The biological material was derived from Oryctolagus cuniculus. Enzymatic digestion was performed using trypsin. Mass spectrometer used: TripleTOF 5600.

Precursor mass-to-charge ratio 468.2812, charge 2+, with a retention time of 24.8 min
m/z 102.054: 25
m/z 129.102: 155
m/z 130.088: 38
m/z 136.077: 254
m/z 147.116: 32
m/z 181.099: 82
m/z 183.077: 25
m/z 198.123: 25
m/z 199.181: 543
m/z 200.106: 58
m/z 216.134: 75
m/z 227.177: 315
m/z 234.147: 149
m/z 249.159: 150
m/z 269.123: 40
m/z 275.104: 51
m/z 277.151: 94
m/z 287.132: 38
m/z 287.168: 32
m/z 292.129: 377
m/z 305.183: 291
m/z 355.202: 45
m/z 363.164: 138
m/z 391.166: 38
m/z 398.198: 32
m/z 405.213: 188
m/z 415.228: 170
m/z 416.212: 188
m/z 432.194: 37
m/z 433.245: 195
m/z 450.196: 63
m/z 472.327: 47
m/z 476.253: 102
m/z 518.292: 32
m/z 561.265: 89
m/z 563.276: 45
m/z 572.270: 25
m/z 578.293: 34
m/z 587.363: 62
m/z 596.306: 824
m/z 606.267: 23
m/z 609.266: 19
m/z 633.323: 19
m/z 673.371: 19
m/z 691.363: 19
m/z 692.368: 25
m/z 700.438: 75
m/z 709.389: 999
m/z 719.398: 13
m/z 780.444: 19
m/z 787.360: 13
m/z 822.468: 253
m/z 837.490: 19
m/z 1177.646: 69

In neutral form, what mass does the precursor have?
Neutral mass: 934.548 Da; formula: (m/z − 1.00728) × 2.

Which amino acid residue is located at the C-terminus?
It is lysine (K).

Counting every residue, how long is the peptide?
Length: 8 residues.

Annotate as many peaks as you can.
- 147.12: y1 +K
- 234.15: y2 +S
- 305.18: y3 +A
- 433.25: y4 +Q
- 596.31: y5 +Y
- 709.39: y6 +I
- 355.20: y6^2
- 822.47: y7 +L
- 227.18: b2 +LL
- 129.10: y1-H2O
- 130.09: y1-NH3
- 216.13: y2-H2O
- 287.17: y3-H2O
- 415.23: y4-H2O
- 416.21: y4-NH3
- 578.29: y5-H2O
- 692.37: y6-NH3
- 199.18: a2
- 200.11: int QA
- 292.13: int YQ
- 405.21: int IYQ
- 476.25: int IYQA
- 136.08: imm Y

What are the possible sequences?
- LLIYQASK (99%)

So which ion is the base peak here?
You are looking at y6 at m/z 709.389, which corresponds to the last 6 residues (IYQASK), charge 1+.

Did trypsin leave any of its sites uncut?
No site was missed.

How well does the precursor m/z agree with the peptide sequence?
The computed m/z is 468.2817; the error is therefore -1.0 ppm.